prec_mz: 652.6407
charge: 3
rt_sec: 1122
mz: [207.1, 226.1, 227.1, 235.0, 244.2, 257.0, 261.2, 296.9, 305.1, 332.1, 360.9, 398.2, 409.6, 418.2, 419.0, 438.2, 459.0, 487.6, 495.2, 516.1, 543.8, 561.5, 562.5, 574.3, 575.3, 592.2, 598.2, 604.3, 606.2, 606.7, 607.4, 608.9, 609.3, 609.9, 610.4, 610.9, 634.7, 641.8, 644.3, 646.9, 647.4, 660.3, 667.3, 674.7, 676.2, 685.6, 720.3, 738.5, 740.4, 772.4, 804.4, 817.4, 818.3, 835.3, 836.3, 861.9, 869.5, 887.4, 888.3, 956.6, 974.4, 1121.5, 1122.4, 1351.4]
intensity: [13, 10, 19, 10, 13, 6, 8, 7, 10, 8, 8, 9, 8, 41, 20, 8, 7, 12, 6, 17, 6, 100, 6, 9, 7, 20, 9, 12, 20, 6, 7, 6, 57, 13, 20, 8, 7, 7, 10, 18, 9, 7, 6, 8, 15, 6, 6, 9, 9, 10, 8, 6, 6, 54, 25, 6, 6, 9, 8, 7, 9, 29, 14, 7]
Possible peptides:
1. FSDKKPESSDPEPNHNK - 99%
Elemental formula: C83H126N24O31; Intensity explained: 57%; Backbone bonds with an ion: 7 of 16
Annotated peaks:
b10^2: 561.5
y5: 609.3
y7: 835.3
y7^2: 418.2
b10: 1121.5
y7 M+1: 836.3
b5: 606.2
y5-NH3: 592.2
p-H2O^3: 646.9
y12^2: 676.2
b10 M+1: 1122.4
b11^2: 609.9
a2: 207.1
y5^2: 305.1
b2: 235.0
y3: 398.2
b12^2: 674.7
b3-H2O: 332.1
y2: 261.2
y15^2: 861.9
y6-H2O: 720.3
y7-H2O: 817.4

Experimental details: Source organism: Arabidopsis thaliana. Immunoprecipitation of tagged DCS proteins, on-bead Lys-C/trypsin digestion, StageTip cleanup; Easy-nLC 1200 with a 35 cm C18 column, 75 min gradient; Orbitrap Eclipse DDA with HCD fragmentation and ion-trap MS2. Recorded for this sample: genotype: DCS6 overexpression (YFP tag); treatment: immunoprecipitation bait DCS6 (YFP tag). Protease used: trypsin. The spectra were recorded with HCD fragmentation. The fragment scans are low resolution (about ±0.5 m/z).